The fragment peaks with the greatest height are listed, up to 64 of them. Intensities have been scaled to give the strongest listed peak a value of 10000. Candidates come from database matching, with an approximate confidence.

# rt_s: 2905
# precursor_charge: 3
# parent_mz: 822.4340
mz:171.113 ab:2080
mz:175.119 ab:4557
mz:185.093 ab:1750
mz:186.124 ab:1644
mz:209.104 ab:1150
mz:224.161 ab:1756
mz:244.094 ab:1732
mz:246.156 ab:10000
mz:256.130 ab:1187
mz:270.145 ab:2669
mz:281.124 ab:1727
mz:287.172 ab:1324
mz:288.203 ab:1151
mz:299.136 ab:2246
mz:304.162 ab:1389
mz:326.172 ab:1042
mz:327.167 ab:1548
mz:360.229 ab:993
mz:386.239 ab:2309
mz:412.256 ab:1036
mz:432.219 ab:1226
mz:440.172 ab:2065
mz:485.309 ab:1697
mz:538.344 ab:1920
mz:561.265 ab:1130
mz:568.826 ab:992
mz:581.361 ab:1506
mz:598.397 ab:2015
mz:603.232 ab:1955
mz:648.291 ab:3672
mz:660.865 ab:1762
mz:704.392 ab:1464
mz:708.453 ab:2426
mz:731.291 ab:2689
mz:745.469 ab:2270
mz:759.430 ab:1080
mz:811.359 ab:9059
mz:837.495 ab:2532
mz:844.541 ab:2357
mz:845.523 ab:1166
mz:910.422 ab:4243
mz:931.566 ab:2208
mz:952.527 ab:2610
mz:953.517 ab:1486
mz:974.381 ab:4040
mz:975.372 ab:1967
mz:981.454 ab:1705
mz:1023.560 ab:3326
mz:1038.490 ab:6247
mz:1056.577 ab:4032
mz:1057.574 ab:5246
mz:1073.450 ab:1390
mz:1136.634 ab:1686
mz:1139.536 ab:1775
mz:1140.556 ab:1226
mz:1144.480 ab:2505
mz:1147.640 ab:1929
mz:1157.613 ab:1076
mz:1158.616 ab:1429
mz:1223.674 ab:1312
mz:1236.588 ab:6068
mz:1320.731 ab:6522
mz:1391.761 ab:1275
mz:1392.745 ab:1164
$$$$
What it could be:
  (cam)-TKVVLFVSPSNPTGAVYSEADAR | 0.25
  TK(cam)VVLFVSPSNPTGAVYSEADAR | 0.10
Precursor neutral mass: 2464.280 Da
Ion assignments under the best match:
ion	m/z
internal AV	171.113
y1+	175.119
internal SP	185.093
y2+	246.156
internal PTG	256.130
b2-NH3+	270.145
internal PSN-H2O	281.124
b2+	287.172
internal PSN	299.136
internal PTGA	327.167
internal VLF	360.229
b3+	386.239
y4+	432.219
b4+	485.309
y5+	561.265
b5-NH3+	581.361
b5+	598.397
y6+	648.291
b6+	745.469
y7+	811.359
b7+	844.541
y8+	910.422
b8+	931.566
y9+	981.454
y10+	1038.490
y11+	1139.536
y12+	1236.588

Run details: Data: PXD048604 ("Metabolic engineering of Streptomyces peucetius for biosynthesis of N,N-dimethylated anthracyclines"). Source organism: Streptomyces peucetius subsp. caesius. The peptides result from digestion with trypsin. MS instrument: Q Exactive HF | fragmentation: HCD.